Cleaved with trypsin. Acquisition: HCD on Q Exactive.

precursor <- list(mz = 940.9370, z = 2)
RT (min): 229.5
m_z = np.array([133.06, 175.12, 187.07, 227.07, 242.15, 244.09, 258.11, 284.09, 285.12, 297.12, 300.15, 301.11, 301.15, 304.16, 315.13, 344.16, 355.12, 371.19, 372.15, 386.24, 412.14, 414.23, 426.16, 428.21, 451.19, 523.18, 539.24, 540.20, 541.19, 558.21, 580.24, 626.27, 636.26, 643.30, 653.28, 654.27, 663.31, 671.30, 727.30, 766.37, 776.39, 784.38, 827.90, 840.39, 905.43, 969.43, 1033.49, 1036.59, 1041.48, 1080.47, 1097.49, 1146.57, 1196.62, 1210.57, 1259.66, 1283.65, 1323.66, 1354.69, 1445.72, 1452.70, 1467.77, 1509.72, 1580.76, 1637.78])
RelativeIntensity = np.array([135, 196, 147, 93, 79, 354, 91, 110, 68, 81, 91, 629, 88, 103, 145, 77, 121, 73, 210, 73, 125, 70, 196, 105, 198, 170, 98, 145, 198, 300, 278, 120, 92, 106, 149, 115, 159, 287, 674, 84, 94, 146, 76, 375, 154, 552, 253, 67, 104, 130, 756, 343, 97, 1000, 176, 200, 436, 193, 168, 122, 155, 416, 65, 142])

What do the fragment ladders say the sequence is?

The 2+ precursor at m/z 940.9370 corresponds to a neutral mass of 1879.859 Da.

Series: y; read from: C-terminus; start: water plus a proton (19.018):
y1 175.12: +156.10 = R
y2 304.16: +129.04 = E
y3 451.19: +147.03 = M(+15.99)
y4 580.24: +129.05 = E
y5 727.30: +147.06 = F
y6 840.39: +113.09 = L/I
y7 969.43: +129.04 = E
y8 1097.49: +128.06 = Q
y9 1210.57: +113.08 = L/I
y10 1323.66: +113.09 = L/I
y11 1452.70: +129.04 = E
y12 1509.72: +57.02 = G
y13 1580.76: +71.04 = A
y14 1637.78: +57.02 = G
The whole peptide (MH+) lies 243.09 above the last y ion, matching maybe D + Q, or E + N, or G + W; order not shown

The b ladder begins at 1.007 (a proton) and is read from the N-terminus:
b2 244.09: +243.08 = maybe D + Q, or E + N, or G + W; order not shown
b3 301.11: +57.02 = G
b4 372.15: +71.04 = A
b 558.21: +186.06 = maybe W, or A + D, or E + G; order not shown
b 671.30: +113.09 = L/I
b 784.38: +113.08 = L/I
b 1041.48: +257.10 = maybe A + W, or C(+57.02) + P, or E + Q; order not shown

Sequence with mass gaps: [gap 243.08]GAGELLQELFEM(ox)ER. L = Leu or Ile.

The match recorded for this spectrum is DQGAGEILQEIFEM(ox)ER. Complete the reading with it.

243.08: DQ, 243.086 by calculation
Calculated mass 1879.862 Da; observed 1879.859 Da.

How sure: confident, 99%
Annotation:
ion	m/z
y1	175.12
GE internal	187.07
b2-NH3	227.07
LQ internal	242.15
b2	244.09
QE internal	258.11
b3-NH3	284.09
GEI internal	300.15
b3	301.11
y2	304.16
GAGE internal	315.13
a4	344.16
b4-NH3	355.12
LQE internal	371.19
b4	372.15
b5-NH3	412.14
y3	451.19
b6-H2O	540.20
b6-NH3	541.19
b6	558.21
y4	580.24
a7	643.30
b7-H2O	653.28
b7-NH3	654.27
y5-CH4SO	663.31
b7	671.30
y5	727.30
b8-H2O	766.37
y6-CH4SO	776.39
b8	784.38
y6	840.39
y7-CH4SO	905.43
y7	969.43
y8-CH4SO	1033.49
b10	1041.48
y8-NH3	1080.47
y8	1097.49
y9-CH4SO	1146.57
y9	1210.57
y10-CH4SO	1259.66
y10	1323.66
y12-CH4SO	1445.72
y11	1452.70
y12	1509.72
y13	1580.76
y14	1637.78